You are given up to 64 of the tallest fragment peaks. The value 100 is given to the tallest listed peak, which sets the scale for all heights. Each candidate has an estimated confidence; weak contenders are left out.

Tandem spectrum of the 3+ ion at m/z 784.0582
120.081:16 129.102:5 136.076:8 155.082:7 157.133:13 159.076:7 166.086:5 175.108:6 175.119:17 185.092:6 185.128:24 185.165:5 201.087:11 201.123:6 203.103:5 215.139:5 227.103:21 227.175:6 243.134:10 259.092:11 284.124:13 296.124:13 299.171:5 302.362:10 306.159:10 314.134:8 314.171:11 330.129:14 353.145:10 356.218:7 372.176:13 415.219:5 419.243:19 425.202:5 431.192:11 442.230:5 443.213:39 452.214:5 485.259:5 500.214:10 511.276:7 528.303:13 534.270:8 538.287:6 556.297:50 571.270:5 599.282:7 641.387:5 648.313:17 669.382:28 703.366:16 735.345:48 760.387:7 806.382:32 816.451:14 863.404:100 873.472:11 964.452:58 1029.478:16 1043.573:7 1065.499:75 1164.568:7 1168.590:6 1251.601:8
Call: IAEELIFGPESVTTGASNDIMR
Confidence in the match: 0.99
Alternatives: nothing close
PTMs: none
Mass error: +0.2 ppm
Stretches of unproven order: I1-A2, P9-E10
Fragment matches:
* 863.404 = y8+
* 1065.499 = y10+
* 964.452 = y9+
* 556.297 = b5+
* 735.345 = y6+
* 443.213 = b4+
* 806.382 = y7+
* 669.382 = b6+
* 185.128 = b2+
* 227.103 = int. PE
* 419.243 = y3+
* 175.119 = y1+
* 648.313 = y5+
* 120.081 = imm. F
* 330.129 = int. AEE
* 816.451 = b7+
* 528.303 = a5+
* 157.133 = a2+
* 284.124 = int. GPE
* 372.176 = int. EEL
* 296.124 = int. PES-H2O
* 259.092 = int. EE
* 431.192 = int. FGPE
* 201.087 = int. AE
* 314.171 = b3+
* 873.472 = b8+
* 243.134 = int. EL
* 306.159 = y2+
* 534.270 = y4+
* 314.134 = int. PES
* 1251.601 = y12+
* 159.076 = int. TG
* 356.218 = int. ELI
* 155.082 = int. GP
* 1164.568 = y11+
* 201.123 = int. VT
* 1168.590 = b11-H2O+
* 227.175 = int. LI
* 175.108 = int. TT-CO
* 185.092 = int. TT-H2O
* 538.287 = b5-H2O+
* 203.103 = int. TT
* 641.387 = a6+
* 485.259 = int. EELI
* 215.139 = int. EL-CO
* 415.219 = a4+
* 425.202 = b4-H2O+

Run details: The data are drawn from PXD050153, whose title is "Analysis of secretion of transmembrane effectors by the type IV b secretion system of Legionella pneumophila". Sample organism: Legionella pneumophila. Proteins were proteolysed with trypsin. Instrument and fragmentation method: Q Exactive, HCD.